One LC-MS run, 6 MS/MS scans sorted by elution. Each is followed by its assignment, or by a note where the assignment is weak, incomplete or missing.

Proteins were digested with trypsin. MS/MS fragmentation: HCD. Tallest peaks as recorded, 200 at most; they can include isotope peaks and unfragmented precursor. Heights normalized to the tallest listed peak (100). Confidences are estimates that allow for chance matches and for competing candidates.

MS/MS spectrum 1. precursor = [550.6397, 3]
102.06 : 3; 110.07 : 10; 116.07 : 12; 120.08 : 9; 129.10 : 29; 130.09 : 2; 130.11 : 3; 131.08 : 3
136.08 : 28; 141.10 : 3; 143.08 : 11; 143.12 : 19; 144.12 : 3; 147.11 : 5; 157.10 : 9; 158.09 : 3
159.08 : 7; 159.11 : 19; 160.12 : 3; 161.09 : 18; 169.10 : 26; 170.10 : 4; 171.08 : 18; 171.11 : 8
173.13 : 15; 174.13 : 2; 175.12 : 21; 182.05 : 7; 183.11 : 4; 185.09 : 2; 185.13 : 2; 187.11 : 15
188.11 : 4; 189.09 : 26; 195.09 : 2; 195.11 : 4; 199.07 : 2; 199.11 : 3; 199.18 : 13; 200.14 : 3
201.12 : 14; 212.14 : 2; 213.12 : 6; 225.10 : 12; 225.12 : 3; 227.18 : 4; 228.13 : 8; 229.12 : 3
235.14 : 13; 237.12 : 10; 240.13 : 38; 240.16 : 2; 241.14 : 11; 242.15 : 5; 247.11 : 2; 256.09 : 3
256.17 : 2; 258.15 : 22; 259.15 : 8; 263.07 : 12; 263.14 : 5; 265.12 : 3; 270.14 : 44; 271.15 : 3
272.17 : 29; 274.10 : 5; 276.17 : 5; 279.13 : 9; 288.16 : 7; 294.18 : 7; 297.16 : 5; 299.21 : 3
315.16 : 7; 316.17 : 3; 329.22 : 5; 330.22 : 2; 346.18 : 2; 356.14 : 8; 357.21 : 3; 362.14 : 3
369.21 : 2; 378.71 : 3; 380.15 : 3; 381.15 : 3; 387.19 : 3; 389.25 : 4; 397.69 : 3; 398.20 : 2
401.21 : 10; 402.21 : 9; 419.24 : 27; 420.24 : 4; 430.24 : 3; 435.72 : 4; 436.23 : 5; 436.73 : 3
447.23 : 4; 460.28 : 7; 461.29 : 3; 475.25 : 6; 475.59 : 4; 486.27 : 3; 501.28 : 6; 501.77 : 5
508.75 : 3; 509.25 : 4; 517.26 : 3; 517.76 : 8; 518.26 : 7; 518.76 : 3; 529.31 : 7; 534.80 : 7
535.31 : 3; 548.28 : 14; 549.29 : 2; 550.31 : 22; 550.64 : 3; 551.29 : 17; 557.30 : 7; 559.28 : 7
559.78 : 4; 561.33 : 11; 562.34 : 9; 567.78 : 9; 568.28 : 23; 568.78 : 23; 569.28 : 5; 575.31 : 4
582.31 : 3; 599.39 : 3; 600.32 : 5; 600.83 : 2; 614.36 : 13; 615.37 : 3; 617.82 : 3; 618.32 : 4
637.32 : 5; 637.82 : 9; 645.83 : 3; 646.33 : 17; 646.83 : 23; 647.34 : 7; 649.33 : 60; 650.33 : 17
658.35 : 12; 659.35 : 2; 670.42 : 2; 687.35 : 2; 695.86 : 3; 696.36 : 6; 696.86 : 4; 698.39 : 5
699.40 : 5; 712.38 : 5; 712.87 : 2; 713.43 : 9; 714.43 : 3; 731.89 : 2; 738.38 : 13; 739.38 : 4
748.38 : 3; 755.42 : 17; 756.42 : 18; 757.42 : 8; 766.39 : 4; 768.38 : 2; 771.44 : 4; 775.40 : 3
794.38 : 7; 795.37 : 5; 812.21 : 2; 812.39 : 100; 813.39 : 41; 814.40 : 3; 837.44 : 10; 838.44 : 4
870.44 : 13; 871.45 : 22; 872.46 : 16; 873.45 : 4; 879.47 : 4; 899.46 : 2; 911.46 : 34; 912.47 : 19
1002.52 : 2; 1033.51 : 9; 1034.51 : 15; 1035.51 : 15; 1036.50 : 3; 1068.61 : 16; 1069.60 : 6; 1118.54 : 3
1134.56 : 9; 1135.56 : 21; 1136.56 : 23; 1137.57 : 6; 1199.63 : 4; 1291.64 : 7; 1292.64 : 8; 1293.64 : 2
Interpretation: LISHMPSLIEKPER
ID confidence: 90%
Modified residues: none; Matched intensity: 9%; Specificity: one end was not made by the enzyme
Peak labels:
- y1+, 175.12
- y9+, 1068.61
- a2+, 199.18
- y5+, 658.35
- imm(H), 110.07
- y3+, 401.21
- y9++, 534.80
- y4+, 529.31
- y12+++, 475.25
- y10++, 600.32
- y12++, 712.38
- y12+++ M+1, 475.59
- y10+, 1199.63
- y6+, 771.44
- b2+, 227.18
- b7+, 766.39
- b8+, 879.47
- b5+, 582.31
- parent+++, 550.64
- imm(E), 102.06
- b7-H2O+, 748.38
- y1-NH3+, 158.09
- y9++ M+1, 535.31
- y12++ M+1, 712.87
- y10++ M+1, 600.83

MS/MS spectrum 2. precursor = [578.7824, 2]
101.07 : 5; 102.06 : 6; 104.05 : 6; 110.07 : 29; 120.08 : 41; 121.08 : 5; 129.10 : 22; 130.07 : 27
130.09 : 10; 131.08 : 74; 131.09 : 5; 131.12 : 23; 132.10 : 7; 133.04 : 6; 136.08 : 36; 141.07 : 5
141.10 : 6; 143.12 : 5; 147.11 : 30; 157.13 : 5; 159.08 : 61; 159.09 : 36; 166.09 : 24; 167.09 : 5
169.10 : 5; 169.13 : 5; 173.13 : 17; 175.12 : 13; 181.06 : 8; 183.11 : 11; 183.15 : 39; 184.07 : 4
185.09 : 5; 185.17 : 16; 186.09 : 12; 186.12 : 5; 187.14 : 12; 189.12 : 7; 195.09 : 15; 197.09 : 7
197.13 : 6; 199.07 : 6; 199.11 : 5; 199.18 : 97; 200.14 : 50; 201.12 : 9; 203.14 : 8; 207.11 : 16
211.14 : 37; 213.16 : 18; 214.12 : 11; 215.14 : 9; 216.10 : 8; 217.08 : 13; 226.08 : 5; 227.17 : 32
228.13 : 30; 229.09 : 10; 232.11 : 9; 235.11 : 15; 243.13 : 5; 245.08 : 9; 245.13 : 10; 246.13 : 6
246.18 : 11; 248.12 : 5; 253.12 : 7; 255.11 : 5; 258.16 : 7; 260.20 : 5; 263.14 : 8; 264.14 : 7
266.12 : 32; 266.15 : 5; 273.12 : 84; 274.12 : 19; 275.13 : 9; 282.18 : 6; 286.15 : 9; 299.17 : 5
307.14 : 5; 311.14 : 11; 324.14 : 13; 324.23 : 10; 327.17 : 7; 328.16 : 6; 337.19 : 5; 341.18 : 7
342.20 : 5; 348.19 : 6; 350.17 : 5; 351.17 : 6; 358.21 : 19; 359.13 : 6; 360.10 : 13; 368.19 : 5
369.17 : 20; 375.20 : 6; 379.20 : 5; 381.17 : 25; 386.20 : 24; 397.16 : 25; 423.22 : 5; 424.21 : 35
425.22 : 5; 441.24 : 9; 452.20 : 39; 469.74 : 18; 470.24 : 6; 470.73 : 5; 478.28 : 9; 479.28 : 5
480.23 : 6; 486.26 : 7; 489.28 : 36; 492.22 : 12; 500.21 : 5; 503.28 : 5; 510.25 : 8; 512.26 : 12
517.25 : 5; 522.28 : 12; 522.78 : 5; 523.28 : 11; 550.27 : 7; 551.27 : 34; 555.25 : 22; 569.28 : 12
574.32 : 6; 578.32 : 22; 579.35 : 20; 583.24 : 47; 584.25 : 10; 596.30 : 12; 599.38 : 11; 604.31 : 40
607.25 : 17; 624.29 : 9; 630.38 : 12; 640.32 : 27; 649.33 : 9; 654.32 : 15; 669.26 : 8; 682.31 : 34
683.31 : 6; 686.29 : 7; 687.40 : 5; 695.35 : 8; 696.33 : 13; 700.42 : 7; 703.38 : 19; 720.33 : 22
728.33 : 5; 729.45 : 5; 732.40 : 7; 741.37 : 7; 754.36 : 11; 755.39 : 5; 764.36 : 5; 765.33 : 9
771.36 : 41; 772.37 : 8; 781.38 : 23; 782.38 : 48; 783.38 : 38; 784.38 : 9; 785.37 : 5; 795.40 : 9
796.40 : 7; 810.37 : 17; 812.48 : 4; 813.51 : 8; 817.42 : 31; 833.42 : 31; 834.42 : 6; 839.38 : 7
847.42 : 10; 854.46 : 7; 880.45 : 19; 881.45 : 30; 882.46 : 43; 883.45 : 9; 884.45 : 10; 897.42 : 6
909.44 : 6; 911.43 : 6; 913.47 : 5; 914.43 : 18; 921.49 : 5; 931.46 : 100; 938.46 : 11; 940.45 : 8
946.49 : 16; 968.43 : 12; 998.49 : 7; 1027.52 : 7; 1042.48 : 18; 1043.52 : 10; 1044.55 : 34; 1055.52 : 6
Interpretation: SANLMAGHWVA
ID confidence: 99%
Modified residues: none; Matched intensity: 22%; Source protein: Alcohol dehydrogenase 1 (ADH1, P00330); Specificity: one end was not made by the enzyme
Peak labels:
- b3+, 273.12
- a2+, 131.08
- b2+, 159.08
- y7+, 771.36
- internal AGHW, 452.20
- imm(W), 159.09
- internal AGH, 266.12
- imm(H), 110.07
- y6+, 640.32
- internal MAGH, 397.16
- internal GHW, 381.17
- b4+, 386.20
- a4+, 358.21
- b3+ M+1, 274.12
- y5+, 569.28
- b9+, 968.43
- y4+, 512.26
- a3+, 245.13
- y8+, 884.45
- b8-NH3+, 765.33
- b3+ M+2, 275.13
- y7+ M+1, 772.37
- y2+, 189.12
- y9+, 998.49
- imm(M), 104.05
- y3+, 375.20
- b5+, 517.25
- b4-H2O+, 368.19
- b2-H2O+, 141.07
- b5-NH3+, 500.21
- internal ANL, 299.17
- b3-H2O+, 255.11
- internal HWV, 423.22

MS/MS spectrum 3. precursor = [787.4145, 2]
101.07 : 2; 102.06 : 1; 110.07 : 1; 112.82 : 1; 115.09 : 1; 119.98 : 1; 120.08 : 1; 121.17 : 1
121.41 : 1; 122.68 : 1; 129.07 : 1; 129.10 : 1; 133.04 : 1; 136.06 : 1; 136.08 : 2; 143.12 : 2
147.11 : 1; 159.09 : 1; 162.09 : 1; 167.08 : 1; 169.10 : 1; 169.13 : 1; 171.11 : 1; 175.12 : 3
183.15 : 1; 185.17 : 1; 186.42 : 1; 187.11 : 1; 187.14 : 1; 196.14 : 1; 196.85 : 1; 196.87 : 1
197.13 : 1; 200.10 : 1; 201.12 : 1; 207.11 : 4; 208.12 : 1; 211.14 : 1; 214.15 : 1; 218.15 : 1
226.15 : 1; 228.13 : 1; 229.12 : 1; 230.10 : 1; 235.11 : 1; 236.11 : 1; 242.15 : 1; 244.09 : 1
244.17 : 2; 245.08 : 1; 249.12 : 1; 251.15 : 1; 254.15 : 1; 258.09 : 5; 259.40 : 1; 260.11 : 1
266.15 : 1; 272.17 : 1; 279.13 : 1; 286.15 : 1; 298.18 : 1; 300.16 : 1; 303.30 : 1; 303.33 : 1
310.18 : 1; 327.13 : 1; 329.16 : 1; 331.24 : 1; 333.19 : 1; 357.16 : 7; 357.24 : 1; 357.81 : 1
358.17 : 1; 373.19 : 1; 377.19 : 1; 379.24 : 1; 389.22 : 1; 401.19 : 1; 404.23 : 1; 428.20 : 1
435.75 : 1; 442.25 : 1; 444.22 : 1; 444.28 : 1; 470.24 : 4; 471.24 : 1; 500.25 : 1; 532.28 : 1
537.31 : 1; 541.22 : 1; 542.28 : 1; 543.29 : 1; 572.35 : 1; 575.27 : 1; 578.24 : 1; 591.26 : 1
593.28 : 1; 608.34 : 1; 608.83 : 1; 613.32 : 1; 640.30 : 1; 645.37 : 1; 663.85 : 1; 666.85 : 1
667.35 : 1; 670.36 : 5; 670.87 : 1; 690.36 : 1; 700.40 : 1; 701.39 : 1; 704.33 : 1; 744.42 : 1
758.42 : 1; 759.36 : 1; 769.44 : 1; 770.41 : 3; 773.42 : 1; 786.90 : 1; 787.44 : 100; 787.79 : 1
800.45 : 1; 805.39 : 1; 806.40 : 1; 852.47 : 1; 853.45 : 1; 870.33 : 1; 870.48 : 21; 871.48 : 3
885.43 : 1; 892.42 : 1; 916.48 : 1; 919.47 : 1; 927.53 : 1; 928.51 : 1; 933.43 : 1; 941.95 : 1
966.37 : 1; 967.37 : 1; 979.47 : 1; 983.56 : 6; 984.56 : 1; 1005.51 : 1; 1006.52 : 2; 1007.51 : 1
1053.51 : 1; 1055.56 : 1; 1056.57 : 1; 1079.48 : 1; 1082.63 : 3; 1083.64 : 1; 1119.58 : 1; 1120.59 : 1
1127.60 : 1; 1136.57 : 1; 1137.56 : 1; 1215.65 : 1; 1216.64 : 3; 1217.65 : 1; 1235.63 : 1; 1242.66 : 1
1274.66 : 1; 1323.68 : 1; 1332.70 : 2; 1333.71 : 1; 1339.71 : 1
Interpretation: YAPC[Carbamidomethyl]VLPQLQAASR
ID confidence: 99%
Modified residues: carbamidomethylation on C4; Matched intensity: 28%; Specificity: one end was not made by the enzyme
Peak labels:
- y8+, 870.48
- internal PC[Carbamidomethyl]V, 357.16
- y9+, 983.56
- y12++, 670.36
- a2+, 207.11
- internal PC[Carbamidomethyl]VL, 470.24
- y10+, 1082.63
- y8+ M+1, 871.48
- y1+, 175.12
- imm(Q), 101.07
- imm(Y), 136.08
- y12+, 1339.71
- b2+, 235.11
- y11+, 1242.66
- y12++ M+1, 670.87
- y9+ M+1, 984.56
- y10+ M+1, 1083.64
- y8++, 435.75
- internal PC[Carbamidomethyl]VL M+1, 471.24
- y4+, 404.23
- internal C[Carbamidomethyl]VL, 373.19
- y5+, 532.28
- y7+, 773.42
- y6+, 645.37
- y11-NH3++, 613.32
- y3+, 333.19
- imm(C(cam)), 133.04
- a2+ M+1, 208.12
- y8-H2O+, 852.47
- b5+, 591.26
- y8-NH3+, 853.45
- b2+ M+1, 236.11
- internal APC[Carbamidomethyl]V, 428.20

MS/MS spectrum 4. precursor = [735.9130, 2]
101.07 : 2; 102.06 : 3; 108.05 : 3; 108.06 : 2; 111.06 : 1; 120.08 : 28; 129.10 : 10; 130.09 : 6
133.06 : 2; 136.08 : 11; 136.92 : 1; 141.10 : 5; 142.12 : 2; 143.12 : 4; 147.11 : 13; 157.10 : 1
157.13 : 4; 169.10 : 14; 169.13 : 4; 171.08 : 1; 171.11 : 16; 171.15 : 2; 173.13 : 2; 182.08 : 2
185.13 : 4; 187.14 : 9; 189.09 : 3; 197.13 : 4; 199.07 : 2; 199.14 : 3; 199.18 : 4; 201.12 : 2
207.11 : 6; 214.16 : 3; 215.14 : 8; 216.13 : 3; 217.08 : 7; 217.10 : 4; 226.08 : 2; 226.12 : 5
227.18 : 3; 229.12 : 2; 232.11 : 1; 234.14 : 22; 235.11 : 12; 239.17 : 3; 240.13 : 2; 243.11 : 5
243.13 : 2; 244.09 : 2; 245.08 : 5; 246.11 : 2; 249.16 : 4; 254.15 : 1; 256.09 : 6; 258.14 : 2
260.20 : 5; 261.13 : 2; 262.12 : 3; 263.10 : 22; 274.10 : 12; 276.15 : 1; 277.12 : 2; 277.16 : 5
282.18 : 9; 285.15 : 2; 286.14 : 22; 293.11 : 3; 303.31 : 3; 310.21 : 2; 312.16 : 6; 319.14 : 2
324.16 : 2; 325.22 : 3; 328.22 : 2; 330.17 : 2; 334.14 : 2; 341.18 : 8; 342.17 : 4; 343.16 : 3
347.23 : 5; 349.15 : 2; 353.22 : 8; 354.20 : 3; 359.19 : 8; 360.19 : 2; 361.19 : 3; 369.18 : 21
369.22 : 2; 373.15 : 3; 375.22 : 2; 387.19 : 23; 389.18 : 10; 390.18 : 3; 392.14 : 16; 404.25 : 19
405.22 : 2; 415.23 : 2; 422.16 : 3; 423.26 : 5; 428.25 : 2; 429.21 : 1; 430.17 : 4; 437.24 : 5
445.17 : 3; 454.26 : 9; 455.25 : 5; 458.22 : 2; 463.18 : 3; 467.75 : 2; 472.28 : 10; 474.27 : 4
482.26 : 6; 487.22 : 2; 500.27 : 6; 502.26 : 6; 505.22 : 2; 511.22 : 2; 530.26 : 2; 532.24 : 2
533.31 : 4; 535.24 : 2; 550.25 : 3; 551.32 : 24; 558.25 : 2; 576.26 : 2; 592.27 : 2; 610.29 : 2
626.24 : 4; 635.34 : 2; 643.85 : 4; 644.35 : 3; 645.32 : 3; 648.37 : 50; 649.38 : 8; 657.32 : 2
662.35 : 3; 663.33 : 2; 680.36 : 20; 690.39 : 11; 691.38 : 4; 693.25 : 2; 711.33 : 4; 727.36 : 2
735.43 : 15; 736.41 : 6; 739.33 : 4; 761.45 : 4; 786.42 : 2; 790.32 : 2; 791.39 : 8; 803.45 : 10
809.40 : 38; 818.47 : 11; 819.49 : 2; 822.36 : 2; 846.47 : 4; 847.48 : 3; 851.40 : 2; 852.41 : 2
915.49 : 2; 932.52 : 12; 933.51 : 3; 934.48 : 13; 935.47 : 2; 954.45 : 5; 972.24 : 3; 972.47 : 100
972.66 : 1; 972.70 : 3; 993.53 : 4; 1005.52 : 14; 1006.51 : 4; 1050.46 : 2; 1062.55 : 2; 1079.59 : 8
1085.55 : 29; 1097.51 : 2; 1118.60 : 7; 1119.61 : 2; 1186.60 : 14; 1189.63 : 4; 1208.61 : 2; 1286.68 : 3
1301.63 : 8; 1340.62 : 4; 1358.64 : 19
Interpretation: IAPALAMGNVC[Carbamidomethyl]ILK
ID confidence: 90%
Modified residues: carbamidomethylation on C11; Matched intensity: 11%
Peak labels:
- y9+, 1005.52
- y1+, 147.11
- y8+, 934.48
- y1-H2O+, 129.10
- y7+, 803.45
- b3+, 282.18
- b4+, 353.22
- y10+, 1118.60
- y1-NH3+, 130.09
- y2+, 260.20
- y12++, 643.85
- a2+, 157.13
- b2+, 185.13
- y11+, 1189.63
- y4+, 533.31
- y12+, 1286.68
- y12++ M+1, 644.35
- a4+, 325.22
- y10+ M+1, 1119.61
- y7-NH3+, 786.42
- y12-NH3++, 635.34
- y8++, 467.75

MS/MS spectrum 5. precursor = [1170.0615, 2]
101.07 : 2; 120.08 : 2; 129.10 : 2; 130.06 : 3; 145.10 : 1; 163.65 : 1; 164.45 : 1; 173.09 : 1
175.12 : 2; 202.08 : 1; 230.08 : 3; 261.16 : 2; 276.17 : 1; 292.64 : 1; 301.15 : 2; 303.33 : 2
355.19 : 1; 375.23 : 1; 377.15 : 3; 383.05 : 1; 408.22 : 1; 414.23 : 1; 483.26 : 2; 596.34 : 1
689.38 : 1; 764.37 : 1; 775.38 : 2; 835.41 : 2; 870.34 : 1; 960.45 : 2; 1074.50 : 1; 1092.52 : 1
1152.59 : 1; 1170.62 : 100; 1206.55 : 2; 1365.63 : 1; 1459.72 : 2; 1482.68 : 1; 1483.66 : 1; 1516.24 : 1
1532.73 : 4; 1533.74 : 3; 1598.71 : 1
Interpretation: TAQLSLQDYLN[Deamidated]QQANNQFNK
ID confidence: 35%
Competing matches: TAQLSLQDYLNQQ[Deamidated]ANNQFNK (30%); TAQLSLQDYLNQ[Deamidated]QANNQFNK (25%)
Peak labels (first sequence):
- imm(F), 120.08
- y1-H2O+, 129.10
- imm(Q), 101.07
- b3+, 301.15
- y10+, 1206.55
- y7+, 835.41
- b5-H2O+, 483.26
- y2+, 261.16
- y6+, 764.37
- y3+, 408.22
- y12+, 1482.68
- b4+, 414.23
- b6-H2O+, 596.34
- b2+, 173.09
- y9-NH3+, 1074.50
- a2+, 145.10

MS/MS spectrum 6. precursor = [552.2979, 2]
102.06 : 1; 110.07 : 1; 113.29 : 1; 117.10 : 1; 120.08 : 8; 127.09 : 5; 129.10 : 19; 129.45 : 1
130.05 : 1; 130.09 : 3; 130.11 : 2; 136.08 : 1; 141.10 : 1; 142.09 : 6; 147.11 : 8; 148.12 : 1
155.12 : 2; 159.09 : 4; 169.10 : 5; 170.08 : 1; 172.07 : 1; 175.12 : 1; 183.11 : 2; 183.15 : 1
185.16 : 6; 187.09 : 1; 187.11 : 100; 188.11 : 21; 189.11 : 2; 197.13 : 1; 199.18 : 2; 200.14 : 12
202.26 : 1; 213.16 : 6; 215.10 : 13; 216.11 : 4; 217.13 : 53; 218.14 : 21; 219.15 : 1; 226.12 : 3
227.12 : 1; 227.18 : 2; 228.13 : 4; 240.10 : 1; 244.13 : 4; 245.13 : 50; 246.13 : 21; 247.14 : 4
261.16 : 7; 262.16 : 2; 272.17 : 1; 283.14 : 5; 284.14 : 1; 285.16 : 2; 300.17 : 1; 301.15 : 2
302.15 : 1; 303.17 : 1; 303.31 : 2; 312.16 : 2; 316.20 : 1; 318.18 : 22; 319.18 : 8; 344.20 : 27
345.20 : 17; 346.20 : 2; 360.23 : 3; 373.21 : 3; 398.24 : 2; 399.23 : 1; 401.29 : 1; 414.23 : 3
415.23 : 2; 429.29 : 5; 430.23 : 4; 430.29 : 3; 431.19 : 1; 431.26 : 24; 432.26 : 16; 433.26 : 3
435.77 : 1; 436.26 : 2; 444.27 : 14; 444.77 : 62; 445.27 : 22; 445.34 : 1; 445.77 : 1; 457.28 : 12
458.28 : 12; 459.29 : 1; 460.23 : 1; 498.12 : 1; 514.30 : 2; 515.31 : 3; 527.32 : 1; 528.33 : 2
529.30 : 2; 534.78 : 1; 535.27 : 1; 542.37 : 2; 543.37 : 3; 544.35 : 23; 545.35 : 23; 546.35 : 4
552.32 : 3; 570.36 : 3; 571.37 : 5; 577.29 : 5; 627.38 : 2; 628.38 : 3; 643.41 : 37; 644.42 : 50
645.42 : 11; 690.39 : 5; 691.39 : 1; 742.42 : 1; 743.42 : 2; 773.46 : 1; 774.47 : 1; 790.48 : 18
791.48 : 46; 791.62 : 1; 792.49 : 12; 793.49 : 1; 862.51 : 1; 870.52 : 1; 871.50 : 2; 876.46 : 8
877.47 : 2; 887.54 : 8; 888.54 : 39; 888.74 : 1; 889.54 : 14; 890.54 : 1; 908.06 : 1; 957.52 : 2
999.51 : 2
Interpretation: NLWLFGPEK
ID confidence: 75%
Peak labels:
- y1-H2O+, 129.10
- a2+, 200.14
- y1+, 147.11
- y7+, 876.46
- imm(F), 120.08
- y6+, 690.39
- y5+, 577.29
- y4+, 430.23
- b2+, 228.13
- imm(W), 159.09
- y1-NH3+, 130.09
- y3+, 373.21
- y7+ M+1, 877.47
- y1+ M+1, 148.12
- y6+ M+1, 691.39
- imm(E), 102.06